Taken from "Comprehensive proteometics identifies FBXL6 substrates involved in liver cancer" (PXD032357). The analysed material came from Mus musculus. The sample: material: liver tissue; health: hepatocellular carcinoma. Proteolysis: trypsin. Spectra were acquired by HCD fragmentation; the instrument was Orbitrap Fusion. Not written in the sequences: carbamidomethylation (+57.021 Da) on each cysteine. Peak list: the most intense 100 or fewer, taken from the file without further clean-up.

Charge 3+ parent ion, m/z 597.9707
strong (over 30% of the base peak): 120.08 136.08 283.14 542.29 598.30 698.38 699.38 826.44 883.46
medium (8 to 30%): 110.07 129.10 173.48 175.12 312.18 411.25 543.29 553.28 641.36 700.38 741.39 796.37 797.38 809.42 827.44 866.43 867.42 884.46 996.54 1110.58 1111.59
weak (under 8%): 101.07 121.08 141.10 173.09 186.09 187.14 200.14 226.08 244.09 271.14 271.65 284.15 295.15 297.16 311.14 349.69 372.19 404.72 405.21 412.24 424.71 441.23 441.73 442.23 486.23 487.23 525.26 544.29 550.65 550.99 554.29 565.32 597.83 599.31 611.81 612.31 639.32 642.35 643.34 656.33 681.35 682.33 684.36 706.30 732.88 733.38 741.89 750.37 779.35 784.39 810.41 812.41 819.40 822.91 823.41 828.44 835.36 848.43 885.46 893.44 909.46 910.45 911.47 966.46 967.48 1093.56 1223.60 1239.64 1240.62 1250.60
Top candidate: FYK[+114.0429]ENLGQGVMVHR (confidence 0.99)
Precursor mass error: +0.9 ppm
Matched intensity: 74%
Bonds covered: 13 of 13
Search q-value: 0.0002
From protein: Epoxide hydrolase 1 (Ephx1, Q9D379)
Residues: 373-386
Protein's organism: Mus musculus
Neutral mass: 1790.890 Da
Stretches of unproven order: none
Peaks accounted for: immonium Q 101.07; immonium H 110.07; immonium F 120.08; immonium F M+1 121.08; immonium Y 136.08; y1+ 175.12; internal-GQ 186.09; internal-EN-H2O 226.08; internal-EN 244.09; y4++ 271.65; a2+ 283.14; a2+ M+1 284.15; y2-NH3+ 295.15; b2+ 311.14; y2+ 312.18; y6++ 349.69; internal-K[+114.0429]E 372.19; y7-NH3++ 405.21; y3+ 411.25; internal-K[+114.0429]EN 486.23; y4-NH3+ 525.26; y4+ 542.29; y4+ M+1 543.29; b3+ 553.28; internal-K[+114.0429]ENL 599.31; y11-NH3++ 611.81; y11-NH3++ M+1 612.31; y5+ 641.36; y6-NH3+ 681.35; b4+ 682.33; y6+ 698.38; y6+ M+1 699.38; y6+ M+2 700.38; y12-NH3++ 732.88; y12-NH3++ M+1 733.38; y12++ 741.39; y12++ M+1 741.89; b5+ 796.37; y7-NH3+ 809.42; y7-NH3+ M+1 810.41; y13++ 822.91; y13++ M+1 823.41; y7+ 826.44; y7+ M+1 827.44; y7+ M+2 828.44; y8-NH3+ 866.43; y8+ 883.46; y8+ M+1 884.46; y8+ M+2 885.46; b6+ 909.46; b6+ M+1 910.45; b7+ 966.46; y9+ 996.54; y10-NH3+ 1093.56; y10+ 1110.58; y10+ M+1 1111.59; y11+ 1239.64